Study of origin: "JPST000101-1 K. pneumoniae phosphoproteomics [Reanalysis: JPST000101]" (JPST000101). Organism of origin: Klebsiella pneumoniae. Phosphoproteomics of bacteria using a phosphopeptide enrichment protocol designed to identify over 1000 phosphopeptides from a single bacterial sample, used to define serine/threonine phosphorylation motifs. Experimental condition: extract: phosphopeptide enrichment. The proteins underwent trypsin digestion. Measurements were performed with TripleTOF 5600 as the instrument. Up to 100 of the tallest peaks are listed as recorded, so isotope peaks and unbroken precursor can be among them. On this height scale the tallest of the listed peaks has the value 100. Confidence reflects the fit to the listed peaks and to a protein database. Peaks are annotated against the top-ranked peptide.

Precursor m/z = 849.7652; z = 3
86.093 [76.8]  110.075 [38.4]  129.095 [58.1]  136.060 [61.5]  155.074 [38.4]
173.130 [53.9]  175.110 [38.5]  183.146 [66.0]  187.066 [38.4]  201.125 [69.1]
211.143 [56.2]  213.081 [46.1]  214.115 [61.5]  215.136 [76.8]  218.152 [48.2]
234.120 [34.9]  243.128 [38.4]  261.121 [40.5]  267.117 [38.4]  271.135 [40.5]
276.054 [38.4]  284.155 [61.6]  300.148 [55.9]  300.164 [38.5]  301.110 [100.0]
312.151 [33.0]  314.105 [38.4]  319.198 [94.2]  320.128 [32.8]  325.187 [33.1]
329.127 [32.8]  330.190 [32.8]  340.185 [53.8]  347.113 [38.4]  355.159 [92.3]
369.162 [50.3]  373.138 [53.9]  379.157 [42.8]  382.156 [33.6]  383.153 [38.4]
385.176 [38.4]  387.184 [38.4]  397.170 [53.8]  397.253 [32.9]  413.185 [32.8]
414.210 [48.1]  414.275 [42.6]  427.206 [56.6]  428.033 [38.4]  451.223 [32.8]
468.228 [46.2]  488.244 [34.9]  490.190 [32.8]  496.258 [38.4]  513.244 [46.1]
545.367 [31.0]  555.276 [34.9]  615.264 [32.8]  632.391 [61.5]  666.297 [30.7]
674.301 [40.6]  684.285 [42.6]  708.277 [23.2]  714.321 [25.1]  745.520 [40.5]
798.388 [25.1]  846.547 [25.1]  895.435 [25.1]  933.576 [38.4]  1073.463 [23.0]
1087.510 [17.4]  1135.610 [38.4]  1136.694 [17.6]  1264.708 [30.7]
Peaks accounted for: 319.198 = y3, 201.125 = y2-NH3, 214.115 = b2, 632.391 = y6, 218.152 = y2, 414.275 = y4-H2O, 271.135 = b3, 383.153 = b4-NH3, 933.576 = y9, 1135.610 = y11, 545.367 = y5, 798.388 = b8, 1073.463 = b10
Sequence: VNGELVDAC[Carbamidomethyl]DPIESDSTLSIITAK 90%
Modifications: carbamidomethylation on C9
Chemical formula: C107H179N27O42S
Monoisotopic mass: 2546.2422 Da
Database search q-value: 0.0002
Neutral mass: 2546.274 Da